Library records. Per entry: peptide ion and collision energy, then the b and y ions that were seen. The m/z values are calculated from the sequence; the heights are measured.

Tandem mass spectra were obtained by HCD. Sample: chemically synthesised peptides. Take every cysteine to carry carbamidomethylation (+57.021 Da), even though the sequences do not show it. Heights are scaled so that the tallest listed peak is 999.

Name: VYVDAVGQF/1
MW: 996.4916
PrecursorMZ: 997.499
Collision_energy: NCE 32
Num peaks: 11
166.086 30 y1
263.139 999 b2
294.145 110 y2
351.166 110 y3
362.207 170 b3
450.235 60 y4
477.234 270 b4
521.272 20 y5
548.271 789 b5
647.340 90 b6
704.361 30 b7

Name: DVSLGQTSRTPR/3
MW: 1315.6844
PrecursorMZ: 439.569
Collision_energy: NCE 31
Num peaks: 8
175.119 30 y1
215.103 70 b2
272.172 20 y2
302.135 20 b3
423.233 10 y7^2
451.744 210 y8^2
508.286 120 y9^2
551.802 999 y10^2

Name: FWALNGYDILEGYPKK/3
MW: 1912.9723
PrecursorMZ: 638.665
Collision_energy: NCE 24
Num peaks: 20
147.113 40 y1
334.155 220 b2
372.261 50 y3
405.192 60 b3
417.740 20 y7^2
474.282 20 y8^2
518.276 10 b4
592.345 60 y5
613.327 20 y10^2
641.838 50 y11^2
698.859 130 y12^2
721.388 60 y6
755.401 180 y13^2
790.920 999 y14^2
834.472 70 y7
883.959 100 y15^2
947.556 20 y8
967.431 40 b8
1062.583 10 y9
1080.515 20 b9

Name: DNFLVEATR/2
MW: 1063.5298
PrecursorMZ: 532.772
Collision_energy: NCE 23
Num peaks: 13
175.119 20 y1
230.077 529 b2
276.167 40 y2
347.204 100 y3
377.146 519 b3
418.237 120 y7^2
476.246 549 y4
490.230 240 b4
575.315 999 y5
589.298 90 b5
688.399 539 y6
718.341 10 b6
835.467 240 y7

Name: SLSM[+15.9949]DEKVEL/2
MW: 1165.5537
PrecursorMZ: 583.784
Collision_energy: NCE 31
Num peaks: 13
132.102 719 y1
201.123 999 b2
261.145 150 y2
404.181 250 b7^2
483.726 180 y8^2
488.308 330 y4
617.350 180 y5
732.377 629 y6
807.355 250 b7
879.413 200 y7
906.424 400 b8
966.445 989 y8
1035.466 250 b9

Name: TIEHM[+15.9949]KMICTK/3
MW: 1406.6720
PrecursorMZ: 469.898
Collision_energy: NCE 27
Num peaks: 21
147.113 60 y1
215.139 210 b2
248.160 60 y2
326.661 20 y5^2
378.689 20 b6^2
390.709 10 y6^2
408.191 120 y3
444.209 30 b7^2
464.227 220 y7^2
481.241 20 b4
500.751 110 b8^2
521.275 150 y4
532.756 260 y8^2
580.767 10 b9^2
597.277 999 y9^2
631.291 40 b10^2
652.316 130 y5
653.819 220 y10^2
756.371 10 b6
780.411 60 y6
927.446 60 y7

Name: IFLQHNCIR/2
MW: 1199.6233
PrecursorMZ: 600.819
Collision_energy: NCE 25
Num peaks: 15
175.119 160 y1
261.160 729 b2
350.171 130 y5^2
374.244 150 b3
414.201 150 y6^2
448.234 40 y3
470.743 949 y7^2
544.277 999 y8^2
562.277 410 y4
639.361 130 b5
699.336 739 y5
827.394 589 y6
940.478 619 y7
1026.519 100 b8
1087.547 40 y8

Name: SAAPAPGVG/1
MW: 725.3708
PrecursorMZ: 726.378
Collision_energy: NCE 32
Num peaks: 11
159.076 30 b2
175.108 40 y2
230.114 50 b3
232.129 30 y3
327.166 130 b4
329.182 999 y4
398.203 60 b5
400.219 50 y5
497.272 130 y6
568.309 40 y7
651.346 30 b8

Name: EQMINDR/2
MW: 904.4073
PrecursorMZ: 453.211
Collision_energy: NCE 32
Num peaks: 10
175.119 400 y1
258.108 130 b2
259.140 20 y4^2
290.146 130 y2
324.660 30 y5^2
389.149 20 b3
404.189 929 y3
517.273 759 y4
648.313 999 y5
776.372 20 y6

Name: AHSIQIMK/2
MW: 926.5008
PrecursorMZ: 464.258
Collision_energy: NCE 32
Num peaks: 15
147.113 290 y1
209.103 999 b2
269.143 50 b5^2
278.153 280 y2
296.135 130 b3
391.237 110 y3
409.219 50 b4
428.739 460 y7^2
519.296 80 y4
537.278 220 b5
632.380 110 y5
650.362 140 b6
719.412 460 y6
781.403 10 b7
856.471 10 y7